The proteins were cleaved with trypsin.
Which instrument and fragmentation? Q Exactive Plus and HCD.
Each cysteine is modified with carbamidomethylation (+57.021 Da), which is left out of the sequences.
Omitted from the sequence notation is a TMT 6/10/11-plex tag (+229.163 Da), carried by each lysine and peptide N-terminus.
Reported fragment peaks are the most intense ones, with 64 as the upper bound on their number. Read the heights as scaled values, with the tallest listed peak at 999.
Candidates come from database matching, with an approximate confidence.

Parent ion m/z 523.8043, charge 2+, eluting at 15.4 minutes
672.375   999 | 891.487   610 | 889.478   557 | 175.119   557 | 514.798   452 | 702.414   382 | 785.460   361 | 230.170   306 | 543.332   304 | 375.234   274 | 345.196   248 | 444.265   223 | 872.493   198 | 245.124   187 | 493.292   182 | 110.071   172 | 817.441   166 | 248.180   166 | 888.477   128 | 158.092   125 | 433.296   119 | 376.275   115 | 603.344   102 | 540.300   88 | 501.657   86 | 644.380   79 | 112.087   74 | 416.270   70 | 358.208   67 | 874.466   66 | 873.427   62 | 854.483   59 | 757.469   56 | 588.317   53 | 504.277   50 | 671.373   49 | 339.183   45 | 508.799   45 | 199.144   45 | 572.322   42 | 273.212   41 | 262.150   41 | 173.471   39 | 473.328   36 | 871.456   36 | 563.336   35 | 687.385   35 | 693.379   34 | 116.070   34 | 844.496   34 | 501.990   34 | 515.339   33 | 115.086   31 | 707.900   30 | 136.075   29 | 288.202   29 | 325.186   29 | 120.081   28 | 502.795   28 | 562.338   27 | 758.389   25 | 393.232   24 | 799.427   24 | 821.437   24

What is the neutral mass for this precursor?
1045.594 Da, where the mass equals 2 times (m/z − 1.00728).

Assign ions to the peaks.
mz,ion
175.119,y1 +R
262.150,y2 +S
375.234,y3 +L
504.277,y4 +E
603.344,y5 +V
702.414,y6 +V
345.196,b1 +D
444.265,b2 +V
543.332,b3 +V
672.375,b4 +E
785.460,b5 +L
872.493,b6 +S
158.092,y1-17
245.124,y2-17
358.208,y3-17
854.483,b6-18
416.270,a2
515.339,a3
644.380,a4
757.469,a5
844.496,a6
514.798,p-18^2+
199.144,internal VV
112.087,R-17 immonium
230.170,tag ion

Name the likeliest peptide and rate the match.
DVVELSR (0.99)

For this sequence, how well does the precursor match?
Against the calculated m/z of 523.8058, the error is -2.9 ppm.

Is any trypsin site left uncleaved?
Zero.

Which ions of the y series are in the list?
y1, y2, y3, y4, y5 and y6.

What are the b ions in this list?
b1, b2, b3, b4, b5 and b6.